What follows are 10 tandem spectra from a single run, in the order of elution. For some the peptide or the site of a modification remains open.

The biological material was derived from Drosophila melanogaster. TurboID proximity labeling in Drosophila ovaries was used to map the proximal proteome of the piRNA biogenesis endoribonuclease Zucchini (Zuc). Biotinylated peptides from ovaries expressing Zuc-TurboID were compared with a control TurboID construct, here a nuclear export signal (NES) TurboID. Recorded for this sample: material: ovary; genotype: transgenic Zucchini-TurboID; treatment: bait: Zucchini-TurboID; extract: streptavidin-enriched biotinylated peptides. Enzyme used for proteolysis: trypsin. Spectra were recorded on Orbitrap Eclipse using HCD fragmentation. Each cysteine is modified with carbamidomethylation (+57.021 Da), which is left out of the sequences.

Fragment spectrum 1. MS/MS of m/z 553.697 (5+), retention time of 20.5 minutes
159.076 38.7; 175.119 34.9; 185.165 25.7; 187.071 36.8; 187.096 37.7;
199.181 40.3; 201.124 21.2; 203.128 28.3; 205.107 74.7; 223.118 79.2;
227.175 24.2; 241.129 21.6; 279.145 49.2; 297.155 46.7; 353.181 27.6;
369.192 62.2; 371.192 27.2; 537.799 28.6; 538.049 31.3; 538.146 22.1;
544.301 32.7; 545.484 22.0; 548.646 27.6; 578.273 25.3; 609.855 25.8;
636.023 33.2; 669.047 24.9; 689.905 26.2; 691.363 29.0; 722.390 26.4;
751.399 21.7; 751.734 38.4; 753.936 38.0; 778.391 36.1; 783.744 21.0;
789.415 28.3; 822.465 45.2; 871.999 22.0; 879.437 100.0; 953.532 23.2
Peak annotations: a2 = 159.076; y1 = 175.119; b2 = 187.071; y14 3+ = 548.646; y16 3+ = 636.023; y17 3+ = 669.047; y12 2+ = 689.905; y18 3+ = 722.390; y19 3+ = 751.399; y19 3+ M+1 = 751.734; y13 2+ = 753.936; y20 3+ = 789.415; y14 2+ = 822.465; y15 2+ = 871.999; y16 2+ = 953.532
Plausible peptides:
* DAVINSCVYVHQTLHQANARLAKR 0.90
Share of listed intensity explained: 33%
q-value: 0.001
Organism: Drosophila melanogaster

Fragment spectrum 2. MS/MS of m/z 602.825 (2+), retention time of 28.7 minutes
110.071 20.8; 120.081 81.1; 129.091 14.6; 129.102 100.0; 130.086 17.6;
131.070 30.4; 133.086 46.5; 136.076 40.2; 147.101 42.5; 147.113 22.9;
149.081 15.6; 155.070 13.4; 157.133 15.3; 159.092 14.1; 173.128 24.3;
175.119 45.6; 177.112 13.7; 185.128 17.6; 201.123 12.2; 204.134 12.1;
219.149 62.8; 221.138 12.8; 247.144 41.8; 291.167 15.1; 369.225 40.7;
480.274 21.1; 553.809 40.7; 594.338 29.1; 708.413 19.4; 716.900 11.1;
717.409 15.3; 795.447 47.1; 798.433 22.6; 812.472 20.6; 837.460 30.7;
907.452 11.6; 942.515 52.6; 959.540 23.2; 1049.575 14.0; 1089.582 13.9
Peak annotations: no assignments
Plausible peptides: no confident match

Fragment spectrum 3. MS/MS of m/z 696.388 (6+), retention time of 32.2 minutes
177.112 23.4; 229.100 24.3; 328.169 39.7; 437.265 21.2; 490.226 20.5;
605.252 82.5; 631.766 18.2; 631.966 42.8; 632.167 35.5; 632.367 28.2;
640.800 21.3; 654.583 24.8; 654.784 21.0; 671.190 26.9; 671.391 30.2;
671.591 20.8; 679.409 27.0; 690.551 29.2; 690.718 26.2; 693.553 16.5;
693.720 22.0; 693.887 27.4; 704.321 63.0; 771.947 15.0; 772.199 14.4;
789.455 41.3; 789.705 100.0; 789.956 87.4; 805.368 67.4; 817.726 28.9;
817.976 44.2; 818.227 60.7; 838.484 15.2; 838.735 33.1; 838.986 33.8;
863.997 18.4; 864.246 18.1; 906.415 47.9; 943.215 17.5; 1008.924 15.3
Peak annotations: no assignments
Plausible peptides: unknown

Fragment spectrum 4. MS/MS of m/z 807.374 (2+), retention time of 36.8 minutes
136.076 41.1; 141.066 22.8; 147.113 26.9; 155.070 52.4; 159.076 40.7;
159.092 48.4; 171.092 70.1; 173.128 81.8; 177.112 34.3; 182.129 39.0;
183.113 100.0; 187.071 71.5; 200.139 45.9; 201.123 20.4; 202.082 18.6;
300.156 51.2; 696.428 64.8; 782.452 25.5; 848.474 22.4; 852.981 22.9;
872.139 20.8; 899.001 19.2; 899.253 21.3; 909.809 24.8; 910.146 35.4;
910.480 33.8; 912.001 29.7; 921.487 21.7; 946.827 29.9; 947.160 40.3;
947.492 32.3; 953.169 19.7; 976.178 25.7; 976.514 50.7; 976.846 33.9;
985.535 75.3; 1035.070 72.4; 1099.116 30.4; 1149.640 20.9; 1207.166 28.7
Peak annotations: no assignments
Plausible peptides: none found

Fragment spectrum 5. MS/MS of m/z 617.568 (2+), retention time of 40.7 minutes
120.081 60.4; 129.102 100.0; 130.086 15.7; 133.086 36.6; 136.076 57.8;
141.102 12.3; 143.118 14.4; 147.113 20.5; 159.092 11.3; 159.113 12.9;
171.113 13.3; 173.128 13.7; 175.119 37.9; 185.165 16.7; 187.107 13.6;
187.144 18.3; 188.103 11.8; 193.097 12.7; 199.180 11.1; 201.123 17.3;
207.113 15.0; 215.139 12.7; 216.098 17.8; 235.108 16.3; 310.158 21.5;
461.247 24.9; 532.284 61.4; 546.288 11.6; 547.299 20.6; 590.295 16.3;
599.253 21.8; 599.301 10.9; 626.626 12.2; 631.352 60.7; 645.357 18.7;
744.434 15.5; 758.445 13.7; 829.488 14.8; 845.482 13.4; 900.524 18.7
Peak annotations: no assignments
Plausible peptides: unknown

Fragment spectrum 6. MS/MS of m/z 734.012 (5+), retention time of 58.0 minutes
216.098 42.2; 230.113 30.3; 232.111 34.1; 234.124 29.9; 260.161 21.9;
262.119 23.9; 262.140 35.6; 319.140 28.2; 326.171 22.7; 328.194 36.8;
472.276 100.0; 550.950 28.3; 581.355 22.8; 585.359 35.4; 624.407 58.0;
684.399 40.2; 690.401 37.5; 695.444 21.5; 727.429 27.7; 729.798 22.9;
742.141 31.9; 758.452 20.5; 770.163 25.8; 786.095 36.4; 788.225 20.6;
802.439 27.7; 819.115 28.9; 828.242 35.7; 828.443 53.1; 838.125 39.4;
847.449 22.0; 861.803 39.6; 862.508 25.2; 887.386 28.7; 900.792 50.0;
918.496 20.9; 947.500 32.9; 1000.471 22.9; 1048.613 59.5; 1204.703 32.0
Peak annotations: no assignments
Plausible peptides: no reliable match

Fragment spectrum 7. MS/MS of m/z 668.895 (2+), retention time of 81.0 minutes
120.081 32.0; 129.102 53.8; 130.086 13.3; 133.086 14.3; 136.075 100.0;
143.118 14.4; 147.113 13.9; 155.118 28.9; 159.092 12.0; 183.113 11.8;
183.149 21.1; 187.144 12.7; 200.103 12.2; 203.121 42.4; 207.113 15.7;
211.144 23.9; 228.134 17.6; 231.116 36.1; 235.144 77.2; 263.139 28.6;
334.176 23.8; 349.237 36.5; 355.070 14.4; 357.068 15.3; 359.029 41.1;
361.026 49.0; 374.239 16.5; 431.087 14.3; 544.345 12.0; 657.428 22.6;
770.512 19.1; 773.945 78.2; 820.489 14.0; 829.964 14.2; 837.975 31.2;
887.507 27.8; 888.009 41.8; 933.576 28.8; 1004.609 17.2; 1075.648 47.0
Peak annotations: b2-NH3 = 211.144; b7 = 820.489; b8 = 933.576; b9 = 1004.609; b10 = 1075.648
Plausible peptides:
* KVHERGLLAASR 0.60
Another precursor seems to contribute: YVAAYLLAVLGGK, charge 2, m/z 669.40; its peaks: y1 = 147.113; b2 = 263.139; b3 = 334.176; y4 = 374.239; y6 = 544.345; y7 = 657.428; y8 = 770.512

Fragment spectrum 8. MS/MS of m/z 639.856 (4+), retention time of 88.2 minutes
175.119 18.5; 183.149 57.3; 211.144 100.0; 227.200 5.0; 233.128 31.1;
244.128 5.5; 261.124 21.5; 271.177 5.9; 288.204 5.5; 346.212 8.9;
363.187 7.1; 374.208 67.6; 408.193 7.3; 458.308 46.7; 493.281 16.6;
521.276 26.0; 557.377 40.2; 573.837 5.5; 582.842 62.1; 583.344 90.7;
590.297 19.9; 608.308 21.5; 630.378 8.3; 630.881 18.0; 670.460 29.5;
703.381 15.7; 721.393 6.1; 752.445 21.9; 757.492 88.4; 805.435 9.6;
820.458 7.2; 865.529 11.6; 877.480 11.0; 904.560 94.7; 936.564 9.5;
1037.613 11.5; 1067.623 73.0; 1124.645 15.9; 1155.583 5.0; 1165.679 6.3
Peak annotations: no assignments
Plausible peptides: not identified

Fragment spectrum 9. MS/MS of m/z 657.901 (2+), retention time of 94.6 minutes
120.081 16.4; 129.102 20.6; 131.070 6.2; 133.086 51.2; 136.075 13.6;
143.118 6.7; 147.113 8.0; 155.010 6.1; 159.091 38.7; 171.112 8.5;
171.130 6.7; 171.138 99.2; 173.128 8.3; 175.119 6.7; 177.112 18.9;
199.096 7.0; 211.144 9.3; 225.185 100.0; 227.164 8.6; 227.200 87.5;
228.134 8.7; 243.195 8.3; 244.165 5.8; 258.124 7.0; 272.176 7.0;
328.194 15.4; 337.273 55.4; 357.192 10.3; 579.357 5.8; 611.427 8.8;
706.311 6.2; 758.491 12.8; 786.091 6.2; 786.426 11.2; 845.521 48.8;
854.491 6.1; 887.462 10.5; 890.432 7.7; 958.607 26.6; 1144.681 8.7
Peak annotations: imm F = 120.081; a2 = 143.118; imm W = 159.091; b2 = 171.112; b3 = 357.192; y5 = 611.427; y6 = 758.491; y7 = 845.521; y8 = 958.607; y9 = 1144.681
Plausible peptides:
* VAWLSFLRPLL 0.90
Share of listed intensity explained: 23%
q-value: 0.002
Organism: Drosophila melanogaster

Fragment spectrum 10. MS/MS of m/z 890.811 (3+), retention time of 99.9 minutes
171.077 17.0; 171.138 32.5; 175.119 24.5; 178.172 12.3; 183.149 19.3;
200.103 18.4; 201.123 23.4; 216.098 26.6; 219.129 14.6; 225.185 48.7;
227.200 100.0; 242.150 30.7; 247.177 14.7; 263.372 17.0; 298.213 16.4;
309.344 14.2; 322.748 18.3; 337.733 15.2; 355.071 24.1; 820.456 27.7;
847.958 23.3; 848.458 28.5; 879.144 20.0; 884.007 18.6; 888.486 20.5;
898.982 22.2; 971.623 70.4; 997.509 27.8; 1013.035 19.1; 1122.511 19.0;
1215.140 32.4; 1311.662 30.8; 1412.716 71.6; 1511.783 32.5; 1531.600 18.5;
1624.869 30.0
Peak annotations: y1 = 175.119; b2 = 242.150; y8 = 997.509; y21 2+ = 1215.140; y11 = 1311.662; y12 = 1412.716; y13 = 1511.783; y14 = 1624.869
Plausible peptides:
* LQNDYSLVILVTNSLTAYMEKVR 0.90
Share of listed intensity explained: 28%
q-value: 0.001
Organism: Drosophila melanogaster